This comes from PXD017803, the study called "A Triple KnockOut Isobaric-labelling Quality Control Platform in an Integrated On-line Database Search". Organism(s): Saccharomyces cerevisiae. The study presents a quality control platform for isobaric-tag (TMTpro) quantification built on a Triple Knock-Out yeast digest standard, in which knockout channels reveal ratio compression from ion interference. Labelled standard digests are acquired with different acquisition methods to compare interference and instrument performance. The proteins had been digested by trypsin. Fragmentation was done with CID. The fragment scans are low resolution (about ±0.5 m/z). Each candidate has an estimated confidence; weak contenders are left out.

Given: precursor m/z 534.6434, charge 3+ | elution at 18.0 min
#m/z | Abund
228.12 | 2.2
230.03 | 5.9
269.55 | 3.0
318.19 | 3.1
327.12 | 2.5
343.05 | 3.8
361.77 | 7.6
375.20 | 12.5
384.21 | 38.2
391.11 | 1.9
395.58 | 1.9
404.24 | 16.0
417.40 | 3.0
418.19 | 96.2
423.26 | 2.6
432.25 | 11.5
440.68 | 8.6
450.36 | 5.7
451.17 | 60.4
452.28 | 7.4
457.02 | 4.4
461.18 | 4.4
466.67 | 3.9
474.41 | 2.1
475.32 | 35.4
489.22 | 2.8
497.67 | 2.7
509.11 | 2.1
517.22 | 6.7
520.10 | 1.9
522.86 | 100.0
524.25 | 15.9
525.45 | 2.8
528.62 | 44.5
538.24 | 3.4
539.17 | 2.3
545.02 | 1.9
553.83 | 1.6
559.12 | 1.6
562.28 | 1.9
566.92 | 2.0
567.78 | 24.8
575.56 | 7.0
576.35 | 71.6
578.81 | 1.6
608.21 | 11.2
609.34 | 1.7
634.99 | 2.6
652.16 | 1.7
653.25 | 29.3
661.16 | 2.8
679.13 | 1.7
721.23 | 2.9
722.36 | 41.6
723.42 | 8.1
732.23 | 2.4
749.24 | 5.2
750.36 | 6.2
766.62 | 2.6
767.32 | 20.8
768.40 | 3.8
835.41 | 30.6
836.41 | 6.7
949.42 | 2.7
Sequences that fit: {"[iTRAQ8plex]-VGFNINDSK[iTRAQ8plex]": "very high"}
Precursor mass error: +3.1 ppm
Share of listed intensity explained: 74%
Backbone bonds with an ion: 8 of 8
From protein: UPF0674 endoplasmic reticulum membrane protein YNR021W (YNR021W, P53723)
Protein positions: 93-101
Protein's organism: Saccharomyces cerevisiae
Peak assignments:
y2(2+)	269.55
y3(2+)	327.12
b4(2+)	361.77
y4-18(2+)	375.20
y4(2+)	384.21
b1	404.24
b5(2+)	418.19
y5(2+)	440.68
y1	451.17
y1 iso1	452.28
b2	461.18
b6(2+)	475.32
y6(2+)	497.67
b7-18(2+) or b7-17(2+)	524.25
precursor-18(3+)	528.62
y2	538.24
b8-18(2+) or b8-17(2+)	567.78
b8(2+)	576.35
b3	608.21
b3 iso1	609.34
y3	653.25
b4	722.36
b4 iso1	723.42
y4	767.32
y4 iso1	768.40
b5	835.41
b5 iso1	836.41
b6	949.42